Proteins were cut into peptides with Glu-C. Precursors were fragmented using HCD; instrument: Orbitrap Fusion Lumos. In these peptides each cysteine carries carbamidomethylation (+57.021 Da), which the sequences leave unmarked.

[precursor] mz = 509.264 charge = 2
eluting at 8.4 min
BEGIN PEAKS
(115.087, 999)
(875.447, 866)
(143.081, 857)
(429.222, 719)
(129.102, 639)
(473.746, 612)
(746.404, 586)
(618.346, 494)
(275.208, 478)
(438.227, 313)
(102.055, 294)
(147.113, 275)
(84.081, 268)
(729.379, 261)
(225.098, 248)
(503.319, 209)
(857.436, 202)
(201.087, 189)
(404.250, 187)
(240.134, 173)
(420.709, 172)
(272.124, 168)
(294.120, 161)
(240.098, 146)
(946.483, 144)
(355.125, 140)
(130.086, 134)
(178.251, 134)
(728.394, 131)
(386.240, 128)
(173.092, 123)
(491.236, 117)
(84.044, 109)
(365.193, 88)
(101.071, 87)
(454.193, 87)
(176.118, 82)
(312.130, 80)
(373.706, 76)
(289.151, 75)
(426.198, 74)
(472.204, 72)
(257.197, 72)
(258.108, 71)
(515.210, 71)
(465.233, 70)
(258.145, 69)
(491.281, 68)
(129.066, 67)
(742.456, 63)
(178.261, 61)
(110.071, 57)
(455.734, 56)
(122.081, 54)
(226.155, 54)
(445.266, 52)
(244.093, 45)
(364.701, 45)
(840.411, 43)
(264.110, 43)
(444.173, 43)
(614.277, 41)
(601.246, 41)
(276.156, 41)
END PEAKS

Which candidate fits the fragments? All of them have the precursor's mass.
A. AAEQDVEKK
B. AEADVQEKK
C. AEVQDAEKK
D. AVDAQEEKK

Answer: A

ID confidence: 0.99
Fragment annotation:
- imm. E-H2O, 84.044
- imm. K-NH3, 84.081
- imm. Q, 101.071
- imm. E, 102.055
- a2, 115.087
- y1-H2O, 129.102
- y1-NH3, 130.086
- b2, 143.081
- y1, 147.113
- int. AE-CO, 173.092
- int. AE, 201.087
- int. EQ-H2O, 240.098
- int. EK-H2O, 240.134
- int. QD, 244.093
- y2-H2O, 257.197
- int. EQ, 258.108
- int. EK, 258.145
- b3, 272.124
- y2, 275.208
- y6-H2O²⁺, 364.701
- y6-NH3²⁺, 365.193
- y6²⁺, 373.706
- y3-H2O, 386.240
- y3, 404.250
- y7-H2O²⁺, 429.222
- y7²⁺, 438.227
- int. AEQD, 444.173
- y8-NH3²⁺, 465.233
- int. EQDV, 472.204
- y8²⁺, 473.746
- y4, 503.319
- b5, 515.210
- b6, 614.277
- y5, 618.346
- y6-H2O, 728.394
- y6-NH3, 729.379
- y6, 746.404
- y7-H2O, 857.436
- y7, 875.447
- y8, 946.483